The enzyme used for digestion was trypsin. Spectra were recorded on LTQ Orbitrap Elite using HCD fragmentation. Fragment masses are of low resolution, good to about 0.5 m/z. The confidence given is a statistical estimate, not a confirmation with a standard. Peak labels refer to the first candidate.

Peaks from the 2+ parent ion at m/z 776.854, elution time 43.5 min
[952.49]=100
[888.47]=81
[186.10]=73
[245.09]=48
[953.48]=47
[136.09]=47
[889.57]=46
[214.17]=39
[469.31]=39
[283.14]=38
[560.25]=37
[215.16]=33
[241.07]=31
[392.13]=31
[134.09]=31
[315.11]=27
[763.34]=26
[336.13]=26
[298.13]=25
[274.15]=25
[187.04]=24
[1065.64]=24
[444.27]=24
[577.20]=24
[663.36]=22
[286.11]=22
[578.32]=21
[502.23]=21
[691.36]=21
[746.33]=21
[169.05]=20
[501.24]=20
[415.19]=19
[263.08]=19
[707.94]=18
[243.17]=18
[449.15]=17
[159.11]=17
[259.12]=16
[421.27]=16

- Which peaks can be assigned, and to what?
  134.09 -> y(1) +D; 263.08 -> y(2) +E; 392.13 -> y(3) +E; 577.20 -> y(5) +GQ; 763.34 -> y(7) +SV; 243.17 -> b(2) +EL; 691.36 -> b(6); 502.23 -> y(4)-H2O; 746.33 -> y(7)-NH3; 560.25 -> b(5)-H2O; 663.36 -> a(6); 136.09 -> imm Y

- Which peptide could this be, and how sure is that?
  ELYDGIVSVGQEED
Chance of being right: 0.99

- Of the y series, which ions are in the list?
  y1, y2, y3, y5 and y7.

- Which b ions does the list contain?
  b2 and b6.